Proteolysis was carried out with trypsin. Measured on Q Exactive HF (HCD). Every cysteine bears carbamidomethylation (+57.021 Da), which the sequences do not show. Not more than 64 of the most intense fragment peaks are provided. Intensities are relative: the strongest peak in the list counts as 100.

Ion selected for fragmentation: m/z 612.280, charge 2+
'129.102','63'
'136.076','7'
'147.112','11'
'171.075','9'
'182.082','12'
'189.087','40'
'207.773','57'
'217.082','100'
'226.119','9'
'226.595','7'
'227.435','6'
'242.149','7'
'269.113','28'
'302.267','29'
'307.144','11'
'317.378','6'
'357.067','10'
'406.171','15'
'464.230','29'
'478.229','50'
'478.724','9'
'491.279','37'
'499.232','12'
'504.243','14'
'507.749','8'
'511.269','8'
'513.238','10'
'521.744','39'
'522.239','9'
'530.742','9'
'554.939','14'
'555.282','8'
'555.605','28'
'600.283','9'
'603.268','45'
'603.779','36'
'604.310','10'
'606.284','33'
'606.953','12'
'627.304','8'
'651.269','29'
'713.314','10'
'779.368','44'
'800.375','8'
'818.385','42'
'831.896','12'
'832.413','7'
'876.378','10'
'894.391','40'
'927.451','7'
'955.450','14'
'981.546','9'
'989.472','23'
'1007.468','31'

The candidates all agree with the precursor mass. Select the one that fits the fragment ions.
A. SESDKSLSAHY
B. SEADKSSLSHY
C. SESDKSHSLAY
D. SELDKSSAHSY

D fits best.

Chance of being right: 0.99
Matched peaks:
- y1, 182.082
- y2, 269.113
- y3, 406.171
- y6, 651.269
- y7, 779.368
- y8, 894.391
- y9, 1007.468
- y9^2, 504.243
- b2, 217.082
- b8, 818.385
- b9, 955.450
- b9^2, 478.229
- b10^2, 521.744
- y8-18, 876.378
- y9-18, 989.472
- b5-18, 555.282
- b8-18, 800.375
- b10-17^2, 513.238
- a2, 189.087
- a9, 927.451
- precursor-18^2, 603.268
- precursor-17^2, 603.779
- immonium Y, 136.076